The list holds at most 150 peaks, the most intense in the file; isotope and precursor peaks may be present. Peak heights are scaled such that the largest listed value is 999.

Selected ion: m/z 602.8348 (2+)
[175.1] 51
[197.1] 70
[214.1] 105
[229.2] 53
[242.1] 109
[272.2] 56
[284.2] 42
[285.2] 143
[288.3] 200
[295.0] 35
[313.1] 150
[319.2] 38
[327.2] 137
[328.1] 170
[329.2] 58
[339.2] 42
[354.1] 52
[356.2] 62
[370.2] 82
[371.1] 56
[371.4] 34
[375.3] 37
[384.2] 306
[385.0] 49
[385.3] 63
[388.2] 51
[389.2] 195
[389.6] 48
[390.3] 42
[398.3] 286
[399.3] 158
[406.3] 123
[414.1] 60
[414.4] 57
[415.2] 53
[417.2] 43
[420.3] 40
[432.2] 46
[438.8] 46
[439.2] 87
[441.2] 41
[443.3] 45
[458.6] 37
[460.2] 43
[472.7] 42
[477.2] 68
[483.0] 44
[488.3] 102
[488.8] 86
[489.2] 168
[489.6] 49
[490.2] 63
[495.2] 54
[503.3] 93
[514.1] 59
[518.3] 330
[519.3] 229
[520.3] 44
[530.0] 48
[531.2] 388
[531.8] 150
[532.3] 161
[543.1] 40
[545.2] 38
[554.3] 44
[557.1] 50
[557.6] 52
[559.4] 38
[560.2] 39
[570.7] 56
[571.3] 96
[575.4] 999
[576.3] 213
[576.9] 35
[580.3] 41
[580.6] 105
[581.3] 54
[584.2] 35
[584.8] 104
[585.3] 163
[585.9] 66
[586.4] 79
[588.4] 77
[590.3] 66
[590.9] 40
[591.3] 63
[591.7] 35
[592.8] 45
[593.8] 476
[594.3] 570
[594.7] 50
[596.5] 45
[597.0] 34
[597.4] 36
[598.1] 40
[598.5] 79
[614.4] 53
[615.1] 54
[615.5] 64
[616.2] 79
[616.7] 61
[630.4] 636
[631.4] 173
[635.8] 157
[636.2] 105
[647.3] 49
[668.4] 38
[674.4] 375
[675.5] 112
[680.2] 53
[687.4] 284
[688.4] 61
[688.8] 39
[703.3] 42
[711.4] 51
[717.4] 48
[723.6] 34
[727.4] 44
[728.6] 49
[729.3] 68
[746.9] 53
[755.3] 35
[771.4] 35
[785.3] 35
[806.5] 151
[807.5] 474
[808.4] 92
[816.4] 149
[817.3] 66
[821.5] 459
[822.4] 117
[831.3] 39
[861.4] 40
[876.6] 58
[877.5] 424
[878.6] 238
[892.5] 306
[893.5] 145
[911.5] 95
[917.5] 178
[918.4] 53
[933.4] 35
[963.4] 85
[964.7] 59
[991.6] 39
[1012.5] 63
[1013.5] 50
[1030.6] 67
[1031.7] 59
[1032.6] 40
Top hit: AAVAAFVGETIR
ID confidence: 99%
Runners-up: -
Molecular formula: C54H89N15O16
Theoretical neutral mass: 1203.6612 Da
Mass error: -5.1 ppm
Organism: Prymnesium parvum
Neutral mass: 1203.655 Da
Order taken from the database: none
Peak assignments: 175.1: y1+, 288.3: y2+, 389.2: y3+, 518.3: y4+, 575.4: y5+, 674.4: y6+, 821.5: y7+, 892.5: y8+, 963.4: y9+, 531.8: y10++, 242.1: b3+, 313.1: b4+, 384.2: b5+, 531.2: b6+, 630.4: b7+, 687.4: b8+, 816.4: b9+, 917.5: b10+, 1030.6: b11+, 1012.5: b11-H2O+, 214.1: a3+, 285.2: a4+, 593.8: parent-H2O++, 576.3: y5+ 13C, 631.4: b7+ 13C, 675.5: y6+ 13C, 688.4: b8+ 13C, 817.3: b9+ 13C, 822.4: y7+ 13C, 893.5: y8+ 13C, 918.4: b10+ 13C, 1013.5: b11-H2O+ 13C

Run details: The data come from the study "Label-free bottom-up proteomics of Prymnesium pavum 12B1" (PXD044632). Sample origin: Prymnesium parvum. Sample conditions: strain: 12B1; material: lyophilized cell pellet; extract: tryptic peptides (urea/SDS lysate). enzyme=trypsin. Run on Orbitrap Fusion, fragmented with CID. The fragment scans are low resolution (about ±0.5 m/z).